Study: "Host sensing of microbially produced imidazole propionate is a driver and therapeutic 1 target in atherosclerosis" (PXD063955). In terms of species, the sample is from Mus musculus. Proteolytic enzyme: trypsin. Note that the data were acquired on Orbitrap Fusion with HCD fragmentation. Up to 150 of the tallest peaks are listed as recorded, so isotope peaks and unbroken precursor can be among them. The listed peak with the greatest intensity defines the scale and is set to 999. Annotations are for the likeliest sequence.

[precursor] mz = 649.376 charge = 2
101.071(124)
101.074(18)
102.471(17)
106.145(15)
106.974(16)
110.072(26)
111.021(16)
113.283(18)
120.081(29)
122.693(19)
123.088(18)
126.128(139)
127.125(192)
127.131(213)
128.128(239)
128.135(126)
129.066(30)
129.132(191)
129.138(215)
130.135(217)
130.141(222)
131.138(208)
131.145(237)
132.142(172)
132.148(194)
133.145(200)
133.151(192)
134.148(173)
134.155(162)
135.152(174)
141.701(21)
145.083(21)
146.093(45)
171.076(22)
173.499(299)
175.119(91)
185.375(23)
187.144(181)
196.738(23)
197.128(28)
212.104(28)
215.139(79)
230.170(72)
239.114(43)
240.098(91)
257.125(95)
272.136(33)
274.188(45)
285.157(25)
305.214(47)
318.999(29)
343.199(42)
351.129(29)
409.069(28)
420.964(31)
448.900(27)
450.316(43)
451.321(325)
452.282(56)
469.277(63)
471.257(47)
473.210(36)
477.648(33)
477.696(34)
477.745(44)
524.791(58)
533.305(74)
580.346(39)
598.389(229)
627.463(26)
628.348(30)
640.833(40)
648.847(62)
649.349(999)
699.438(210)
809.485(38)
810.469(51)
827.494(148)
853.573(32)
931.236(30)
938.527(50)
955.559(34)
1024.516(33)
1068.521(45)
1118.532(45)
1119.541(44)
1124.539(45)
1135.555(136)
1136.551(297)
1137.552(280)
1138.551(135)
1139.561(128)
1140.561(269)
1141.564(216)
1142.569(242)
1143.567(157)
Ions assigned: immonium Q (101.071); immonium F (120.081); tag reporter (126.128); tag reporter (127.125); tag reporter (127.131); tag reporter (128.128); tag reporter (128.135); tag reporter (129.132); tag reporter (129.138); tag reporter (130.135); tag reporter (130.141); tag reporter (131.138); tag reporter (131.145); tag reporter (132.142); tag reporter (132.148); tag reporter (133.145); tag reporter (133.151); tag reporter (134.148); tag reporter (134.155); tag reporter (135.152); a2 (187.144); b2-H2O (197.128); b2 (215.139); cleaved tag (305.214); b3 (343.199); y1 (451.321); y5-H2O++ (469.277); b4 (471.257); y6-H2O++ (533.305); y2 (598.389); y3 (699.438); y4-H2O (809.485); y4-NH3 (810.469); y4 (827.494); y5-NH3 (938.527); y5 (955.559)
Sequences that fit:
1) TLQQQTFK(tmtpro): 0.99
Formula: C52[13C]7H97N13[15N]2O17
Monoisotopic mass: 1296.7362 Da
Intensity explained: 52%
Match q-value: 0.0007